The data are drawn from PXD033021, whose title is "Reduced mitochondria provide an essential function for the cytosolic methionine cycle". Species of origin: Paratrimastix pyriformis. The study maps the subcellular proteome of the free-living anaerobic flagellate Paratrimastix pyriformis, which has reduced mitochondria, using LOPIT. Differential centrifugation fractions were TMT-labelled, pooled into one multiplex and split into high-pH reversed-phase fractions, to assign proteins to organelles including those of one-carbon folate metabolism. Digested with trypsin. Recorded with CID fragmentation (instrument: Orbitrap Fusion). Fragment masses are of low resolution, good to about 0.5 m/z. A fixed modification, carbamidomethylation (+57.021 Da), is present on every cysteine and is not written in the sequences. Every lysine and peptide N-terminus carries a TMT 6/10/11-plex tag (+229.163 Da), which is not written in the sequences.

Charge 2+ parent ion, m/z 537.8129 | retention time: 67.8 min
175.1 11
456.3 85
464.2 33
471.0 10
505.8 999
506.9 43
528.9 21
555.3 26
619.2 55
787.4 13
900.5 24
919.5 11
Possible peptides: {"LM[+15.9949]EPALR": "good"}
Modifications: oxidation on M2
Chemical formula: C44[13C]4H84N11[15N]O13S
Monoisotopic mass: 1073.6106 Da
Error: +0.6 ppm
Bonds covered: 3 of 6
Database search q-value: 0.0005
Taxon: Paratrimastix pyriformis
Precursor neutral mass: 1073.611 Da
Order not shown by the fragments: L1-E3, P4-A5
Fragment ions:
175.1 11 y1
456.3 85 y4
464.2 33 none
471.0 10 none
505.8 999 none
506.9 43 none
528.9 21 precursor-H2O^2+
555.3 26 none
619.2 55 b3
787.4 13 b5
900.5 24 b6
919.5 11 none